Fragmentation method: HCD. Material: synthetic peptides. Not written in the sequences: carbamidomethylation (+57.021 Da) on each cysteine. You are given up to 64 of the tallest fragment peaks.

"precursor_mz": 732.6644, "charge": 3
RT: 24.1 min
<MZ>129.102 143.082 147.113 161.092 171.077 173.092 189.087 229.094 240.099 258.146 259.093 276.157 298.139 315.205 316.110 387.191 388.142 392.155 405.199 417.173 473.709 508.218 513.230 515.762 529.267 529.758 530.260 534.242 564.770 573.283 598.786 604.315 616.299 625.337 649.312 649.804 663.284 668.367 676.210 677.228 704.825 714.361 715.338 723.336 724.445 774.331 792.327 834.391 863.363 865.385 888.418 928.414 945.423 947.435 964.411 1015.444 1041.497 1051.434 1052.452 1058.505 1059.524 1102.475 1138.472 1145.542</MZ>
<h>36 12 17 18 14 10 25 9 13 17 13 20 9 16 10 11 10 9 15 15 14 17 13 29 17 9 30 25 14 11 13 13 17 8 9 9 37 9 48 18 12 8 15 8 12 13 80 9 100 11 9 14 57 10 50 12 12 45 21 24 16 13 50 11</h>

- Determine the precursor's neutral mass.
  It comes to 2194.971 Da, via (m/z − 1.00728) × 3.

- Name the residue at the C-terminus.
  Residue: lysine (K).

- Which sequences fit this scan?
  STNNLKDDGLSSTAEEEEEK (prob. 0.99)

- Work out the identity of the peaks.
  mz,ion
129.10,y1-H2O
147.11,y1
161.09,a2
171.08,b2-H2O
173.09,int(TA)
189.09,b2
229.09,int(NN)
258.15,y2-H2O
259.09,int(EE)
276.16,y2
387.19,b7 2+
405.20,y3
417.17,b4
473.71,y8-H2O 2+
513.23,b5-NH3
529.76,b10 2+
530.26,b5
534.24,y4
564.77,b11-NH3 2+
573.28,b11 2+
663.28,y5
792.33,y6
863.36,y7
888.42,b8
928.41,b9-NH3
945.42,b9
947.44,y17 2+
964.41,y8
1041.50,b10-NH3
1051.43,y9
1058.51,b10
1138.47,y10
1145.54,b11

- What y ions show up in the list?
  y1, y2, y3, y4, y5, y6, y7, y8, y9, y10 and y17.